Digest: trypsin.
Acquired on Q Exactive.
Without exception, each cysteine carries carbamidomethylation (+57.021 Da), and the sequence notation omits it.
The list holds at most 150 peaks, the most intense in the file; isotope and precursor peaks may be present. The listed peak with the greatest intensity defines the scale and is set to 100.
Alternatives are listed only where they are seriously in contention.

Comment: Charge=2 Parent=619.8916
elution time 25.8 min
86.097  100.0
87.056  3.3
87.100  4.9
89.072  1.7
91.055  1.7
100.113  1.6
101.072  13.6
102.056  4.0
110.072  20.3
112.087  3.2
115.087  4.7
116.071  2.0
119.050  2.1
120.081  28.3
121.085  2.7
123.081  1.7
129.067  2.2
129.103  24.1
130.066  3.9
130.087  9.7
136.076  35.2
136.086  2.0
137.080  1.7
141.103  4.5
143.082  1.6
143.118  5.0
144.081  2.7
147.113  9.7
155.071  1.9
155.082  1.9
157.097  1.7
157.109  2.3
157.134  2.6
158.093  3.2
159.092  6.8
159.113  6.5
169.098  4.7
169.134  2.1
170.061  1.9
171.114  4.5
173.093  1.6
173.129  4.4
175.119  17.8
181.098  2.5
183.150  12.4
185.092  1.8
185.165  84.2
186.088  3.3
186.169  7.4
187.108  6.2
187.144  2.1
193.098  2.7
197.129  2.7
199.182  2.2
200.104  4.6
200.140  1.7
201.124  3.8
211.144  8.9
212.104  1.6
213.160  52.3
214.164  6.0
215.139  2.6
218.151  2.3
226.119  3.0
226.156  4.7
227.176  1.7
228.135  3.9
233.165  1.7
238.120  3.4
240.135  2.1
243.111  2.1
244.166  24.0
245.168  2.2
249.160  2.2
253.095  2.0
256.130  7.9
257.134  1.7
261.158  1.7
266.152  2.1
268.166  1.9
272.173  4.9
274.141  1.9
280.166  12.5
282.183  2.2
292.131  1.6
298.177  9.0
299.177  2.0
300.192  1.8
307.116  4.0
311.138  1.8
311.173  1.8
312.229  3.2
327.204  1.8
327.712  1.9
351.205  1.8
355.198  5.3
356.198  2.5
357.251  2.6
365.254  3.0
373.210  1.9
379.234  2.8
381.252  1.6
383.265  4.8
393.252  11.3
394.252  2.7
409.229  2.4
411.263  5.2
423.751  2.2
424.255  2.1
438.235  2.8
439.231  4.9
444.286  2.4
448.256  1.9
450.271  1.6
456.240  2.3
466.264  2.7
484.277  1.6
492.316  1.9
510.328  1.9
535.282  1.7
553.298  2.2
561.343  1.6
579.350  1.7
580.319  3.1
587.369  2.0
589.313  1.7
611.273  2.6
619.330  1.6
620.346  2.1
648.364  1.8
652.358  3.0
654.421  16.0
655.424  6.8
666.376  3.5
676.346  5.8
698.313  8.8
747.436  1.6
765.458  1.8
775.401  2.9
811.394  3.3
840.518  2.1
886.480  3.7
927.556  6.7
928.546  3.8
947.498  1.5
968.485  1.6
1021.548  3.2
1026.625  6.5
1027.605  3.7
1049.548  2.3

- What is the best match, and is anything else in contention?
  VIVSSVPLSIPK
Assignment confidence: 99%
Could also be: none close

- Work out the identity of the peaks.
  86.097 [imm L/I], 87.100 [imm L/I+i], 129.103 [y1-18], 130.087 [y1-17], 147.113 [y1], 159.113 [internal VS-28], 169.098 [internal VS-18], 169.134 [internal VP-28], 173.129 [internal LS-28], 183.150 [internal PL-28], 185.165 [a2], 186.169 [a2+i], 187.108 [internal VS], 197.129 [internal VP], 201.124 [internal LS], 211.144 [internal PL], 213.160 [b2], 214.164 [b2+i], 226.156 [y2-18], 244.166 [y2], 245.168 [y2+i], 256.130 [internal VSS-18], 257.134 [internal VSS-18+i], 274.141 [internal VSS], 280.166 [internal PLS-18], 282.183 [internal IVS-18], 298.177 [internal PLS], 299.177 [internal PLS+i], 300.192 [internal IVS], 312.229 [b3], 327.712 [y6^2], 357.251 [y3], 373.210 [internal VSSV], 381.252 [b4-18], 411.263 [internal PLSI], 444.286 [y4], 654.421 [y6], 655.424 [y6+i], 840.518 [y8], 927.556 [y9], 1026.625 [y10]